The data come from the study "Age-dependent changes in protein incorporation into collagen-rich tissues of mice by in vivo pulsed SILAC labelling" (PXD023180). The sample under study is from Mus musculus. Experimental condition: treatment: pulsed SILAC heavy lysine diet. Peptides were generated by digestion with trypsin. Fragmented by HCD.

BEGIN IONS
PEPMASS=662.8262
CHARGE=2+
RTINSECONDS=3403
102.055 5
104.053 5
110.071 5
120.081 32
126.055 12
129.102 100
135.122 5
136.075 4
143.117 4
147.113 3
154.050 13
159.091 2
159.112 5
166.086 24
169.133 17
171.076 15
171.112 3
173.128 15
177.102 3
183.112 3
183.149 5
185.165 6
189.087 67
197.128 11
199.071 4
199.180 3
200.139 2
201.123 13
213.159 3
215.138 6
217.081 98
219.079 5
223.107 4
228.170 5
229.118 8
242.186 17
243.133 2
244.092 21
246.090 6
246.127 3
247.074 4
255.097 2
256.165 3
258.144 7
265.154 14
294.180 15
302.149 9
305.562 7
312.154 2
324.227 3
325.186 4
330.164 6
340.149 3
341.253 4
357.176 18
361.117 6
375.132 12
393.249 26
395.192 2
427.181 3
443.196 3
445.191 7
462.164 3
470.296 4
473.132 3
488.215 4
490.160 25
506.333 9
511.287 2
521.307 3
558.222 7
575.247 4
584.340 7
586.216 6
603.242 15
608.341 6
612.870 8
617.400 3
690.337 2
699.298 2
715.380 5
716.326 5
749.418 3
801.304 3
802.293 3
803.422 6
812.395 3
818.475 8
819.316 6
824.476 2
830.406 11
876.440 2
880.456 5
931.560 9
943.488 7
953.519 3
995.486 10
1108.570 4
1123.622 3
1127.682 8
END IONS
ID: SEIDMNEIKVF, probability 0.99
Elemental formula: C58H93N13O20S
Calculated mass: 1323.6381 Da
Mass error: -0.2 ppm
Matched intensity: 44%
Cleavages seen: 8 of 10
Cleavage: one end was not made by the enzyme
Stretches of unproven order: S1-E2, N6-E7
Annotated peaks:
102.055	Imm-E
104.053	Imm-M
120.081	Imm-F
166.086	y1
189.087	a2
199.071	b2-18
217.081	b2
265.154	y2
312.154	b3-18
330.164	b3
341.253	internal-IKV
357.176	internal-NEI
361.117	internal-DMN
375.132	internal-MNE
393.249	y3
427.181	b4-18
445.191	b4
470.296	internal-EIKV
488.215	internal-MNEI
490.160	internal-DMNE
506.333	y4
558.222	b5-18
749.418	y6
801.304	b7-18
802.293	b7-17
819.316	b7
880.456	y7
995.486	y8
1108.570	y9